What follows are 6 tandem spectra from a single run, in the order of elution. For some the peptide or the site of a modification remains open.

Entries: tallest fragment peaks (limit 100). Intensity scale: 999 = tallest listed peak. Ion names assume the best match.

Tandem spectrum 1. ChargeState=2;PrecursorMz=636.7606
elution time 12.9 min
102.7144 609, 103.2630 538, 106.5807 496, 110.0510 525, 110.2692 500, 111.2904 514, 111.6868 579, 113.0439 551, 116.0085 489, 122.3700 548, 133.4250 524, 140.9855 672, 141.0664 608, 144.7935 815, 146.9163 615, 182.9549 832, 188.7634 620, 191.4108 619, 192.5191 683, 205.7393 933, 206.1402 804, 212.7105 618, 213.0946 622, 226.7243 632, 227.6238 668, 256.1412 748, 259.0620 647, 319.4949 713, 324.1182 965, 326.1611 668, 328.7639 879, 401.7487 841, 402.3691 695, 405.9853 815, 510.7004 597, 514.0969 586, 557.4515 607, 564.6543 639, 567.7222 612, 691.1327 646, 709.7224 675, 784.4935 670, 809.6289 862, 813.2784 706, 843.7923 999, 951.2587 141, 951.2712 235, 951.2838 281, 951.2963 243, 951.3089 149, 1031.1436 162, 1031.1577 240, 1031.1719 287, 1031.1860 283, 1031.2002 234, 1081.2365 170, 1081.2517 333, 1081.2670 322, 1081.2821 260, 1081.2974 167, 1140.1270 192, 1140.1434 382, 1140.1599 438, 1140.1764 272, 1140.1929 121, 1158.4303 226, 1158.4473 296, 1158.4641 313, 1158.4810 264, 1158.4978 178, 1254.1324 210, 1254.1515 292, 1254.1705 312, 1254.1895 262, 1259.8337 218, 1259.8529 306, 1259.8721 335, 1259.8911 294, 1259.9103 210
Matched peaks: -
First choice: no reliable match

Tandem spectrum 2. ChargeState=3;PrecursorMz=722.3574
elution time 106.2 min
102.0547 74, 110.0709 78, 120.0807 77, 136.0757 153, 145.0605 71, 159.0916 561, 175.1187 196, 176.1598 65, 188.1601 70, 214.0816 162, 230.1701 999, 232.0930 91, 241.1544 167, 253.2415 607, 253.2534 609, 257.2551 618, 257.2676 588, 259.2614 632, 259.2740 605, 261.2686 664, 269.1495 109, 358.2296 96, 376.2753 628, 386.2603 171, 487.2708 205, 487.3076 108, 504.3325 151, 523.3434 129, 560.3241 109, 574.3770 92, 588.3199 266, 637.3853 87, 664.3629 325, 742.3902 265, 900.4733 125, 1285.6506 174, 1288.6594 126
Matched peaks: 376.2753: y1 +K(+229.16); 504.3325: y2 +Q; 664.3629: y3 +C(+57.02); 358.2296: b1 +(+229.16)-Q; 487.2708: b2 +E; 588.3199: b3 +T; 742.3902: b5 +PG; 487.3076: y2-NH3; 560.3241: a3; 102.0547: imm. E; 159.0916: imm. W; 230.1701: intact tag
First choice: (+229.16)-QETPGWEESDIC(+57.02)QK(+229.16)
Reliability: almost certain
Alternative assignments: n/a
Modifications: a TMT 6/10/11-plex tag on the N-terminus, carbamidomethylation on C12 and a TMT 6/10/11-plex tag on K14; Chemical formula: C87[13C]8H147N21[15N]2O32S

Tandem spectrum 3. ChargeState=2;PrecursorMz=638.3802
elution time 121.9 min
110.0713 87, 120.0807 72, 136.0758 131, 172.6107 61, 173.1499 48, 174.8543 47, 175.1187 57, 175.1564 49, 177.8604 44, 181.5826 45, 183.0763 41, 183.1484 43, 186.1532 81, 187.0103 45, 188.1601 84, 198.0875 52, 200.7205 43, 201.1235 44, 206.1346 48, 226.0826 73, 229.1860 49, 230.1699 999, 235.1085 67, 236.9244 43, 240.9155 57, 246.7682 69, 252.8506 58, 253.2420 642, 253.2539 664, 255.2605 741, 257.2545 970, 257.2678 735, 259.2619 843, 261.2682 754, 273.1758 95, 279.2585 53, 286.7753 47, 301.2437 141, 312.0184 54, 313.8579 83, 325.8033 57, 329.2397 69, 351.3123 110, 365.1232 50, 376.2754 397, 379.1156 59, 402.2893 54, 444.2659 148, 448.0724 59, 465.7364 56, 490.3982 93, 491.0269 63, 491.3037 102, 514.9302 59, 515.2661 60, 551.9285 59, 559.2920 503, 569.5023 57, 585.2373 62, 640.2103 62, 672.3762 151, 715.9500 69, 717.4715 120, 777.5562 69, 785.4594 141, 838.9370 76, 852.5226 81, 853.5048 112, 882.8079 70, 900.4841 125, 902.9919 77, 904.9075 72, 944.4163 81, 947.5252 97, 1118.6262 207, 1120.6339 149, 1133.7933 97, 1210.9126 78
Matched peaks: 376.2754: y1 +K(+229.16); 491.3037: y2 +D; 717.4715: y4 +IL; 947.5252: y6 +DD; 329.2397: b1 +(+229.16)-V; 444.2659: b2 +D; 559.2920: b3 +D; 672.3762: b4 +I; 785.4594: b5 +L; 900.4841: b6 +D; 301.2437: a1; 230.1699: intact tag
First choice: (+229.16)-VDDILDK(+229.16)
Reliability: more likely than not
Alternative assignments: n/a

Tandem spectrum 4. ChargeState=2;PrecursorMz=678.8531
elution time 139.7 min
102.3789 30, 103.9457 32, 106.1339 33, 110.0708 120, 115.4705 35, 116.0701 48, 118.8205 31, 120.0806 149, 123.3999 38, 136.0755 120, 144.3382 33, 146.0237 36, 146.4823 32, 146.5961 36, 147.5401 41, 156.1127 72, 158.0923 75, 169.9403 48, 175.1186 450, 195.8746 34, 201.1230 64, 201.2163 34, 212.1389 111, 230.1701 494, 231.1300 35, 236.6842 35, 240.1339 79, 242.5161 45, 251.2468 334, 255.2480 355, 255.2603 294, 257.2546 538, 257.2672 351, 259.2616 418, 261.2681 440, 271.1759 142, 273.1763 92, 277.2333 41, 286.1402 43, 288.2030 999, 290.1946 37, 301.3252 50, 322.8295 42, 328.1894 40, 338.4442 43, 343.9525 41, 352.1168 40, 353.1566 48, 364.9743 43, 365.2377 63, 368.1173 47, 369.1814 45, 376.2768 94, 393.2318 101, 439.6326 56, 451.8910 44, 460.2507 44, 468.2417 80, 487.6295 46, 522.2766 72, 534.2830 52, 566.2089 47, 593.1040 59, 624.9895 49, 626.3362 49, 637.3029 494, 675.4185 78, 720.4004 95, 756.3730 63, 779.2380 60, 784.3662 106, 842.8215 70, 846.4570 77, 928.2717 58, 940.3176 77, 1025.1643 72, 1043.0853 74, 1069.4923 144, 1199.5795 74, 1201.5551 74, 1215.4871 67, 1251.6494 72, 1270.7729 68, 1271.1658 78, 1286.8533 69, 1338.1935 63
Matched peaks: 175.1186: y1 +R; 288.2030: y2 +I; 460.2507: y4 +GD; 720.4004: y6 +FL; 393.2318: b1 +(+229.16)-Y; 522.2766: b2 +E; 637.3029: b3 +D; 784.3662: b4 +F; 1069.4923: b7 +LGD; 158.0923: y1-NH3; 271.1759: y2-NH3; 365.2377: a1; 756.3730: a4; 286.1402: internal LGD; 120.0806: imm. F; 136.0755: imm. Y; 230.1701: intact tag
First choice: (+229.16)-YEDFLGDIR
Reliability: highly likely
Alternative assignments: n/a
Modifications: a TMT 6/10/11-plex tag on the N-terminus; Chemical formula: C59[13C]4H94N13[15N]O19

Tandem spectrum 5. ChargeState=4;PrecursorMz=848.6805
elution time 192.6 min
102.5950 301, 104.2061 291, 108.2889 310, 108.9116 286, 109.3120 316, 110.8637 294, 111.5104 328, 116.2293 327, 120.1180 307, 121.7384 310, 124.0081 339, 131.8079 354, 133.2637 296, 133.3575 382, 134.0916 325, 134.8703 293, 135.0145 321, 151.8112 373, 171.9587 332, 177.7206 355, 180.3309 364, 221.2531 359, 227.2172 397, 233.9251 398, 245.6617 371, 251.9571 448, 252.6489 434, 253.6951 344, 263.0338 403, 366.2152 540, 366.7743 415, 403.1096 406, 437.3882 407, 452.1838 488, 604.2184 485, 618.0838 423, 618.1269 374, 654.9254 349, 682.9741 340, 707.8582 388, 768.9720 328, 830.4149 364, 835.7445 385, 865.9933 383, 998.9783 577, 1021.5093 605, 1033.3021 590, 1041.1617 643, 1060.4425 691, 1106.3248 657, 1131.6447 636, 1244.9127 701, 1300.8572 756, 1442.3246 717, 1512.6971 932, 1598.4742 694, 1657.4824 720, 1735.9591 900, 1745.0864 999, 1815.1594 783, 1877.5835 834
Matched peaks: -
First choice: unassigned

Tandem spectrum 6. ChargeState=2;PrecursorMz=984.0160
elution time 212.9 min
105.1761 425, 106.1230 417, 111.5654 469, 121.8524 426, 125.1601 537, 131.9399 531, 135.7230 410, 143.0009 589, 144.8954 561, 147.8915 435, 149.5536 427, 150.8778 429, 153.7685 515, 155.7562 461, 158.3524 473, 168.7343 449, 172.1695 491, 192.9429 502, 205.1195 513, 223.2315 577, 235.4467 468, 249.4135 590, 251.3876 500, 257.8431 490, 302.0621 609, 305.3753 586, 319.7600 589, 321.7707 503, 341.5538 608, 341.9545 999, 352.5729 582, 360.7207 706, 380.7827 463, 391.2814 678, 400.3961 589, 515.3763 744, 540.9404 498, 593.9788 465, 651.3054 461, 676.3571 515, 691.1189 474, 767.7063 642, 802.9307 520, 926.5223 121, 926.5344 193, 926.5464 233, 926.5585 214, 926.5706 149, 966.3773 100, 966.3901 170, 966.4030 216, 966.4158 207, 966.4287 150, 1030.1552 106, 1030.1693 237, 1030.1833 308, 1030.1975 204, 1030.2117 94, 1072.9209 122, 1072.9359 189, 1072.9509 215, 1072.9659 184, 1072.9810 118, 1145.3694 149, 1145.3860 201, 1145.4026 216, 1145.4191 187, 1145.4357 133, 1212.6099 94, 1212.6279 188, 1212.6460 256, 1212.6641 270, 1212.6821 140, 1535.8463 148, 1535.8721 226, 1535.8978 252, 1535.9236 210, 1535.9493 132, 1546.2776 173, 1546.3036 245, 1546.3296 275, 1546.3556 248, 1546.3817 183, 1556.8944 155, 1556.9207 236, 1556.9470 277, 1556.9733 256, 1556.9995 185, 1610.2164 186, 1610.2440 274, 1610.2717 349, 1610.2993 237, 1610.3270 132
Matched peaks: -
First choice: unidentified

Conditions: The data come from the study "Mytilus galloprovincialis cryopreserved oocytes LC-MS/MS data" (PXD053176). The material is from Mytilus galloprovincialis. The sample: material: oocytes; multiplexed conditions: seawater control, DMSO 1.5 M, ethylene glycol 1.5 M, each cryoprotectant with flash freezing or monitored slow freezing; fraction: 3. The digestion used trypsin. Mass spectrometer: LTQ Orbitrap Elite.